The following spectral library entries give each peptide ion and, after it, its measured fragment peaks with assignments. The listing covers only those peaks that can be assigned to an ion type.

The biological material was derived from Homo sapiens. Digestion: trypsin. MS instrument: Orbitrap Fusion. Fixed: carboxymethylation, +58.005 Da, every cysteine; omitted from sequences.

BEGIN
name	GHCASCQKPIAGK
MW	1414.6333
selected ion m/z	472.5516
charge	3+
Product m/z, RelativeIntensity, annotation
110.071, 155, imm H
129.102, 999, y1-H2O
130.086, 159, y1-NH3
147.113, 271, y1
167.093, 195, a2
195.088, 400, b2
204.135, 158, y2
275.173, 316, y3
356.103, 106, b3
427.140, 73, b4
485.312, 553, y5
514.178, 121, b5
613.404, 124, y6
657.176, 103, b6-H2O
724.432, 72, y7-NH3
END
Estimated probability: 99%

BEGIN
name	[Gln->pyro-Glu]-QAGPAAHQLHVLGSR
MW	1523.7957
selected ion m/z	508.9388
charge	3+
Product m/z, RelativeIntensity, annotation
110.071, 999, imm H
155.082, 336, a2
175.119, 524, y1
245.129, 321, y2-NH3
337.151, 199, b4
380.197, 228, a5
408.188, 285, b5
432.259, 868, y4
446.266, 335, y8-H2O²⁺
523.801, 374, y9²⁺
559.314, 655, y10²⁺
594.832, 510, y11²⁺
668.391, 334, y6
857.431, 458, b9
909.536, 289, y8
END
Estimated probability: 99%

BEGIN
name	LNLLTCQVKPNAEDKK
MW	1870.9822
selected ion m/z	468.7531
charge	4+
Product m/z, RelativeIntensity, annotation
129.102, 999, y1-H2O
130.086, 242, y1-NH3
147.113, 413, y1
199.181, 354, internal LL-CO
200.140, 605, a2
211.108, 227, b2-NH3
215.139, 126, internal LT
227.176, 125, internal LL
228.135, 737, b2
235.076, 192, internal TC-CO
257.196, 113, y2-H2O
263.071, 113, internal TC
275.209, 488, y2
290.082, 205, internal CQ
341.219, 299, b3
390.239, 144, y3
391.131, 125, internal TCQ
465.263, 104, y8²⁺
514.791, 108, y9²⁺
519.279, 127, y4
569.820, 175, y10-H2O²⁺
570.309, 296, y10-NH3²⁺
578.822, 142, y10²⁺
659.334, 683, y11²⁺
709.855, 608, y12²⁺
766.398, 246, y13²⁺
783.403, 127, y7-H2O
801.414, 876, y7
929.507, 227, y8
END
Estimated probability: 99%

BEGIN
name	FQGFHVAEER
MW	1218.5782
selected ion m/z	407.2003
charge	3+
Product m/z, RelativeIntensity, annotation
110.071, 263, imm H
120.081, 999, imm F
158.093, 36, y1-NH3
175.119, 194, y1
186.090, 25, internal QG
209.140, 68, internal HV-CO
237.135, 54, internal HV
259.108, 20, b2-NH3
276.136, 21, b2
285.136, 38, internal FH
287.136, 26, y2-NH3
304.163, 219, y2
333.157, 22, b3
342.158, 93, internal GFH
370.690, 131, y6²⁺
433.207, 51, y3
472.735, 20, y8²⁺
487.218, 17, y4-NH3
504.245, 369, y4
527.761, 41, y9-H2O²⁺
528.257, 76, y9-NH3²⁺
603.314, 363, y5
740.374, 100, y6
END
Estimated probability: 99%